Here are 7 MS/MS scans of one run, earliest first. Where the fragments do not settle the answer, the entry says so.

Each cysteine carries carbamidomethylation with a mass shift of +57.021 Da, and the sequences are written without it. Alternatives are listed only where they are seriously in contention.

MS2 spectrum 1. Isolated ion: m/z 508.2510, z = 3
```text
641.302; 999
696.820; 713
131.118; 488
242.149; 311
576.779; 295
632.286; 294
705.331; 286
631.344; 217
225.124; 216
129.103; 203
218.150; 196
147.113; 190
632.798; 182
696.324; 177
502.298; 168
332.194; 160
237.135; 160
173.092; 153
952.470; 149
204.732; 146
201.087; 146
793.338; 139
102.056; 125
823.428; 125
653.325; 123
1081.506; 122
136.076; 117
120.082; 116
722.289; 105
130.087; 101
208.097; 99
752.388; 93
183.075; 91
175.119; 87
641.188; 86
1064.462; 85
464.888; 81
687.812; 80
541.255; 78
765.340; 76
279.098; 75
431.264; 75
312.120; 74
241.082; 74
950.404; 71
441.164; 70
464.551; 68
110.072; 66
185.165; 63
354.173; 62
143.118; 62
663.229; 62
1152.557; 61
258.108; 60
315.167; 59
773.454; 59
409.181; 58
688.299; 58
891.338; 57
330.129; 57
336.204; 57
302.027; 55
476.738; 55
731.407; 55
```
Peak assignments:
m/z 102.056: Imm-E
m/z 129.103: y1-H2O
m/z 130.087: y1-NH3
m/z 147.113: y1
m/z 173.092: int EA-CO
m/z 183.075: int EA-H2O
m/z 201.087: int EA
m/z 218.150: y2
m/z 225.124: b2-NH3
m/z 242.149: b2
m/z 258.108: int QE
m/z 312.120: int EAE-H2O
m/z 315.167: y3-NH3
m/z 330.129: int EAE
m/z 332.194: y3
m/z 431.264: y4
m/z 476.738: y9^2
m/z 502.298: y5
m/z 541.255: y10^2
m/z 576.779: y11^2
m/z 632.286: y12-H2O^2
m/z 632.798: y12-NH3^2
m/z 641.302: y12^2
m/z 653.325: y6
m/z 696.324: y13-H2O^2
m/z 696.820: y13-NH3^2
m/z 705.331: y13^2
m/z 752.388: y7
m/z 823.428: y8
m/z 952.470: y9
m/z 1081.506: y10
m/z 1152.557: y11
Top hit: LQEAEEAVEAVNAK plus a sodium ion in place of a proton (+21.982 Da), site not determined [good, 90%]

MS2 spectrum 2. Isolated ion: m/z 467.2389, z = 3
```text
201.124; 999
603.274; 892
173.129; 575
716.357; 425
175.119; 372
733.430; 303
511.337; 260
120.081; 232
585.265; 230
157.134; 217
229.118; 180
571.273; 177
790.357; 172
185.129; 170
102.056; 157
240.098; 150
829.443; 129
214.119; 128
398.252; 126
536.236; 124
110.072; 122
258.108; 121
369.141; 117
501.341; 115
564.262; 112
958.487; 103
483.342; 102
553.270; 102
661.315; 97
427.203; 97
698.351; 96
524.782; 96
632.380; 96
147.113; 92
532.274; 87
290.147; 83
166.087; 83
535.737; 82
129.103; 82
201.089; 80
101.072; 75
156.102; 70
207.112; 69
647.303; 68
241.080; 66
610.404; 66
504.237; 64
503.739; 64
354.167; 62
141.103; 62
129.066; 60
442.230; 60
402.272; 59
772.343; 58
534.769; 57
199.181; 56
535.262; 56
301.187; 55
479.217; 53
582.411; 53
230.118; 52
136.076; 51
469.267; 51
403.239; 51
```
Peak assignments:
m/z 101.072: Imm-Q
m/z 102.056: Imm-E
m/z 157.134: a2
m/z 175.119: y1
m/z 185.129: b2
m/z 442.230: b4
m/z 534.769: y9-H2O^2
m/z 535.262: y9-NH3^2
m/z 571.273: b5
m/z 585.265: y5-H2O
m/z 603.274: y5
m/z 698.351: y6-H2O
m/z 716.357: y6
m/z 829.443: y7
m/z 958.487: y8
Top hit: LAEQELIET[Dehydrated]SER [speculative, 35%]; or LAEQELIETS[Dehydrated]ER [speculative, 20%]; or LAEQELIE[Dehydrated]TSER [speculative, 15%]; or LAEQELIETSE[Dehydrated]R [speculative, 15%]

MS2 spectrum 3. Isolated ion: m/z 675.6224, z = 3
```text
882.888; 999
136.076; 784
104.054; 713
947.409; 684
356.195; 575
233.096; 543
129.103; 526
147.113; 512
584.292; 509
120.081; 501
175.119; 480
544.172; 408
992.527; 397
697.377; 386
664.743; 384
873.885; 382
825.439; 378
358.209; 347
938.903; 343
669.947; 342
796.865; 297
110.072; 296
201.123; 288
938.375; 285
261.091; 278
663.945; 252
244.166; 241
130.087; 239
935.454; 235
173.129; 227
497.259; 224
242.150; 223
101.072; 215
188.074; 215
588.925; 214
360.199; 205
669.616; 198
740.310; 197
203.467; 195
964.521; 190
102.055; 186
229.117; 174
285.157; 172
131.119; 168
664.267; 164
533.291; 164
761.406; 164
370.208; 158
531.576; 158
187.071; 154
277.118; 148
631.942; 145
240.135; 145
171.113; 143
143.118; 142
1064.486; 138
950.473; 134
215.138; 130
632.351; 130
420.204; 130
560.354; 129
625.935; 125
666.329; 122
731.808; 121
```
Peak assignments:
m/z 101.072: Imm-Q
m/z 102.055: Imm-E
m/z 104.054: Imm-M
m/z 110.072: Imm-H
m/z 173.129: int LS-CO
m/z 175.119: y1
m/z 187.071: int EG
m/z 201.123: int LS
m/z 229.117: int DL
m/z 233.096: a2
m/z 242.150: int IQ
m/z 261.091: b2
m/z 360.199: y3
m/z 497.259: y4
m/z 584.292: y5
m/z 588.925: y15^3
m/z 631.942: y16^3
m/z 669.616: prec-H2O^3
m/z 669.947: prec-NH3^3
m/z 697.377: y6
m/z 731.808: y12-NH3^2
m/z 796.865: y13^2
m/z 825.439: y7
m/z 873.885: y15-H2O^2
m/z 882.888: y15^2
m/z 938.903: y16-NH3^2
m/z 947.409: y16^2
Top hit: MEGDLNEMEIQLSHANR + a calcium ion in place of two protons (+37.947 Da) (site open) [good, 90%]

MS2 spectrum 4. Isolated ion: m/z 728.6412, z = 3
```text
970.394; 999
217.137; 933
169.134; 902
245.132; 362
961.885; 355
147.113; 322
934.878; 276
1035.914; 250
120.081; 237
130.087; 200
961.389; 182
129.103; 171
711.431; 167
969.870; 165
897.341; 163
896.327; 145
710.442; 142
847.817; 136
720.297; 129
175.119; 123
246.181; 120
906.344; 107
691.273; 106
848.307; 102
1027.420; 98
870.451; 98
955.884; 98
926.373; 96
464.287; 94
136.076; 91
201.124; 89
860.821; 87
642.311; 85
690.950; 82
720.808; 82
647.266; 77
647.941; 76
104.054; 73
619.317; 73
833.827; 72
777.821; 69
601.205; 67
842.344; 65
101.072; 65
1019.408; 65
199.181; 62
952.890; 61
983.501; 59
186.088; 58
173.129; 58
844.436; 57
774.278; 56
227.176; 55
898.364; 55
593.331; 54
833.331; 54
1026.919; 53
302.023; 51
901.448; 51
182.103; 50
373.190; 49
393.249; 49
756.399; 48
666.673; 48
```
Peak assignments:
m/z 101.072: Imm-Q
m/z 104.054: Imm-M
m/z 120.081: Imm-F
m/z 129.103: y1-H2O
m/z 130.087: y1-NH3
m/z 136.076: Imm-Y
m/z 147.113: y1
m/z 186.088: int GQ
m/z 217.137: a2
m/z 245.132: b2
m/z 246.181: y2
m/z 373.190: b4
m/z 393.249: y3
m/z 464.287: y4
m/z 593.331: y5
m/z 647.266: y17^3
m/z 690.950: y18^3
m/z 756.399: y6
m/z 777.821: y13^2
m/z 833.331: y14-H2O^2
m/z 833.827: y14-NH3^2
m/z 842.344: y14^2
m/z 870.451: y7
m/z 926.373: y16-NH3^2
m/z 934.878: y16^2
m/z 961.389: y17-H2O^2
m/z 961.885: y17-NH3^2
m/z 970.394: y17^2
m/z 1026.919: y18-H2O^2
m/z 1027.420: y18-H2O^2+i
m/z 1035.914: y18^2
Top hit: LMAGQEDSNGCINYEAFVK, carrying a calcium ion in place of two protons (+37.947 Da) at an undetermined site [good, 90%]

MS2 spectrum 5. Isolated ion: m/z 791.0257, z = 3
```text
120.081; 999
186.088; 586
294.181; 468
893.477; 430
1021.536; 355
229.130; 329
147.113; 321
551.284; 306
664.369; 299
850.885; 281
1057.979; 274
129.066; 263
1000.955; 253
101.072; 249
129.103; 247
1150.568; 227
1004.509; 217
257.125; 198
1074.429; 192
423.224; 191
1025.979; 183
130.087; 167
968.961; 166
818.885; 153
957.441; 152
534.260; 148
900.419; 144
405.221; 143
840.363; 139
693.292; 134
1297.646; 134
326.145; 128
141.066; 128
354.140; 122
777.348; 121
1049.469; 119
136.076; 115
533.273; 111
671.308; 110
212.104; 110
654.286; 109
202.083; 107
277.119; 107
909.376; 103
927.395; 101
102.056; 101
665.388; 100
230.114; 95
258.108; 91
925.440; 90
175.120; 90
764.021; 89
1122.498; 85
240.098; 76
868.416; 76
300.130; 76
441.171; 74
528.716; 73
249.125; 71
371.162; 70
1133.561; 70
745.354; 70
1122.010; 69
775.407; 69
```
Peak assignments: none
Top hit: unassigned

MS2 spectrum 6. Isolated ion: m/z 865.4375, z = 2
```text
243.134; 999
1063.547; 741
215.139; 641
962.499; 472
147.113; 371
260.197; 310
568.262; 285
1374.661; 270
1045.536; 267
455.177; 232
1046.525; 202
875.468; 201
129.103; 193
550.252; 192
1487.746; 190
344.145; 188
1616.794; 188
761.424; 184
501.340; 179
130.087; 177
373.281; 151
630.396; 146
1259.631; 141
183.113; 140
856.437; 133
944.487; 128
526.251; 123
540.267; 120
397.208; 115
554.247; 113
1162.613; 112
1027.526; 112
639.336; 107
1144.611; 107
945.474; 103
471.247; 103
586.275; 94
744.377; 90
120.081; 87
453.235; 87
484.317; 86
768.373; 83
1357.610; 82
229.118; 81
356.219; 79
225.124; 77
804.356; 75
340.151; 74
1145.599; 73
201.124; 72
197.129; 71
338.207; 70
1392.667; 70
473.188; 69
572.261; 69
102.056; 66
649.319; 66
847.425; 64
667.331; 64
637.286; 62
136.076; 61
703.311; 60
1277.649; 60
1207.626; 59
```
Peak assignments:
m/z 102.056: Imm-E
m/z 129.103: y1-H2O
m/z 130.087: y1-NH3
m/z 147.113: y1
m/z 183.113: int VT-H2O
m/z 201.124: int VT
m/z 215.139: a2
m/z 225.124: b2-H2O
m/z 229.118: int LD
m/z 243.134: b2
m/z 260.197: y2
m/z 338.207: b3-H2O
m/z 356.219: b3
m/z 373.281: y3
m/z 453.235: b4-H2O
m/z 455.177: int ELDD[Dehydrated]
m/z 471.247: b4
m/z 484.317: y4-NH3
m/z 501.340: y4
m/z 540.267: a5
m/z 550.252: b5-H2O
m/z 568.262: b5
m/z 639.336: a6
m/z 649.319: b6-H2O
m/z 667.331: b6
m/z 744.377: y13^2
m/z 761.424: y6
m/z 768.373: b7
m/z 856.437: prec-H2O^2
m/z 875.468: y7
m/z 944.487: y8-H2O
m/z 945.474: y8-NH3
m/z 962.499: y8
m/z 1045.536: y9-H2O
m/z 1046.525: y9-NH3
m/z 1063.547: y9
m/z 1144.611: y10-H2O
m/z 1145.599: y10-NH3
m/z 1162.613: y10
m/z 1259.631: y11
m/z 1374.661: y12
m/z 1487.746: y13
m/z 1616.794: y14
Top hit: LELDD[Dehydrated]VTSNMEQIIK [fair, 75%]; or LELD[Dehydrated]DVTSNMEQIIK [speculative, 15%]

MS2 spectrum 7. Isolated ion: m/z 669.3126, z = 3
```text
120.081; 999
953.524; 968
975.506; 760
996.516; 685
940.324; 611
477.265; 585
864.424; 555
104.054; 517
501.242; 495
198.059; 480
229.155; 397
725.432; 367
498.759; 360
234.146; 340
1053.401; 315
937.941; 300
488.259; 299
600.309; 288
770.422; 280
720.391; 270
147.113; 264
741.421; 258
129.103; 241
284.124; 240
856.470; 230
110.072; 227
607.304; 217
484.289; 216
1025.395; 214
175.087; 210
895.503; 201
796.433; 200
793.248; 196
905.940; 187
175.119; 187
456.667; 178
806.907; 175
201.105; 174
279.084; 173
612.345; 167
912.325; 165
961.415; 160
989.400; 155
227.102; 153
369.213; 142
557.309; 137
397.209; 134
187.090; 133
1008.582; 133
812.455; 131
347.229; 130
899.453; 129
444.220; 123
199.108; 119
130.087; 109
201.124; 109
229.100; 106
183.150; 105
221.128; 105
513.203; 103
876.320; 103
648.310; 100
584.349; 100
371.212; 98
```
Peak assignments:
m/z 104.054: Imm-M
m/z 110.072: Imm-H
m/z 120.081: Imm-F
m/z 129.103: y1-H2O
m/z 130.087: y1-NH3
m/z 147.113: y1
m/z 201.105: int PM-CO
m/z 201.124: int IS
m/z 229.100: int PM
m/z 234.146: y2
m/z 279.084: b2
m/z 347.229: y3
m/z 477.265: y8^2
m/z 484.289: y4
m/z 607.304: int PMLQH
m/z 612.345: y5
m/z 720.391: int PMLQHI
m/z 725.432: y6
m/z 793.248: b6
m/z 806.907: y13^2
m/z 856.470: y7
m/z 864.424: y14^2
m/z 876.320: b7-CH4SO
m/z 905.940: y15-CH4SO^2
m/z 912.325: a7
m/z 937.941: y15^2
m/z 940.324: b7
m/z 953.524: y8
m/z 989.400: b8-CH4SO
m/z 1053.401: b8
Top hit: MM[Oxidation]DFETFLPMLQHISK plus a sodium ion in place of a proton (+21.982 Da), site not determined [fair, 70%]; or M[Oxidation]MDFETFLPMLQHISK plus a sodium ion in place of a proton (+21.982 Da), site not determined [speculative, 15%]

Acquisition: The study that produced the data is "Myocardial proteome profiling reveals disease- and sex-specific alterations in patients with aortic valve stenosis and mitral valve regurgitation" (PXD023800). The sample analysed here came from Homo sapiens. The protein sample was treated with trypsin for digestion. The method of fragmentation was HCD.